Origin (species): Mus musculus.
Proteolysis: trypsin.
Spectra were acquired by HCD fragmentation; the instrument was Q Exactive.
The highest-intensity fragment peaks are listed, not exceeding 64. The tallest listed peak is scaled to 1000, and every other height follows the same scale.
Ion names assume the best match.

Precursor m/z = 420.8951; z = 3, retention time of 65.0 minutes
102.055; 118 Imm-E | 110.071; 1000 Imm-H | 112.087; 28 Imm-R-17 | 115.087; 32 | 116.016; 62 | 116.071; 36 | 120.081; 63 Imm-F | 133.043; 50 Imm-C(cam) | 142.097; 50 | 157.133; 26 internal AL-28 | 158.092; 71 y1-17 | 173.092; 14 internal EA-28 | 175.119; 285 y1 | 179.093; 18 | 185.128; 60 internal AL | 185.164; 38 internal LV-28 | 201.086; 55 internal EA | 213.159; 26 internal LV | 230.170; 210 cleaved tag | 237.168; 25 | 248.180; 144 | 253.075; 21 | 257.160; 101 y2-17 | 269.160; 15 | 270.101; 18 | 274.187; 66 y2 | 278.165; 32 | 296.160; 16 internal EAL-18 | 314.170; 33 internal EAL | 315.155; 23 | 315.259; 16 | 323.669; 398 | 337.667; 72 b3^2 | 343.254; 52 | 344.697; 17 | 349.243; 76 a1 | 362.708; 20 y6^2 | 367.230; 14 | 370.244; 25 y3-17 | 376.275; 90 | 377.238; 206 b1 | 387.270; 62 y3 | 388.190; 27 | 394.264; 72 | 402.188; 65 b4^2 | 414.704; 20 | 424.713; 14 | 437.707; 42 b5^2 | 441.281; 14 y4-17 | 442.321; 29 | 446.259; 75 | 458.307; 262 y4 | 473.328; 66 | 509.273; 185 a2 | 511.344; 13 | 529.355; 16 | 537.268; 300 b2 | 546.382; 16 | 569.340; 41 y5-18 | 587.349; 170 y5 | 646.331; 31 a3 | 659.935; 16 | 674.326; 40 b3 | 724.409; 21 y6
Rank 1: (tmt)-FC(cam)HEALVR (near certain, 99%)
Theoretical neutral mass: 1259.6648 Da; Matched intensity: 73%; Cleavages seen: 7 of 7; Source protein: Tyrosine-protein phosphatase non-receptor type 23 (Ptpn23, Q6PB44); Measured neutral mass: 1259.663 Da